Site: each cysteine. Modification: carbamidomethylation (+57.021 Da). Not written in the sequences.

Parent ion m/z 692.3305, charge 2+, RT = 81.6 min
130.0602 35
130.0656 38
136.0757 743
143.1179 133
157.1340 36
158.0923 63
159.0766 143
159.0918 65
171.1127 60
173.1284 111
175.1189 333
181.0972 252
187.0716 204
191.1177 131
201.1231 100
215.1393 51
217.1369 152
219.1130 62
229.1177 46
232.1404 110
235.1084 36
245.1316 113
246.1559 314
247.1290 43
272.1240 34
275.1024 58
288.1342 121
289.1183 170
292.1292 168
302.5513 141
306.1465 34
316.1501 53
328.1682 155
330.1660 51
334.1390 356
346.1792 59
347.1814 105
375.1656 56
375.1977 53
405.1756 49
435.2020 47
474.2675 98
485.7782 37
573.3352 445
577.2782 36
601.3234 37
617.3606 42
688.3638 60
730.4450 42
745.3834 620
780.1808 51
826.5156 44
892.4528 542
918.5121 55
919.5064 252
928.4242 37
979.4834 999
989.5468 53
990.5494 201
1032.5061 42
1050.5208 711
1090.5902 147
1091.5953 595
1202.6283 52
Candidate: DAFASFGDVVEAR (prob. 0.99)
Elemental formula: C61H90N16O21; Calculated monoisotopic mass: 1382.6466 Da; Precursor error: -0.1 ppm; Share of listed intensity explained: 53%; Protein: RRM domain-containing protein (KK1_003269, A0A151SQC7); Protein's organism: Cajanus cajan; Order not fixed by the main ion series: D1-A2
Peak identities: 979.4834: y9; 1050.5208: y10; 745.3834: y7; 892.4528: y8; 573.3352: y5; 334.1390: b3; 175.1189: y1; 246.1559: y2; 187.0716: b2; 159.0766: a2; 191.1177: int(AF-CO); 201.1231: int(VE-CO); 474.2675: y4; 158.0923: y1-NH3; 219.1130: int(AF); 688.3638: y6; 375.1977: y3; 405.1756: b4; 229.1177: int(VE); 1032.5061: y10-H2O; 235.1084: int(SF); 306.1465: a3; 272.1240: int(GDV)
Looks chimeric with: YQTAGMLETVLR, 2+, precursor 691.36. Ions: 292.1292: b2; 617.3606: y5; 730.4450: y6; 918.5121: y8; 989.5468: y9; 1090.5902: y10

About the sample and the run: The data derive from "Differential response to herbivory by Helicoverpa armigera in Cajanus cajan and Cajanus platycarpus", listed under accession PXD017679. Biological source: Cajanus cajan. Conditions of this sample: material: leaf. Proteins were subjected to digestion with trypsin. The data come from Q Exactive HF.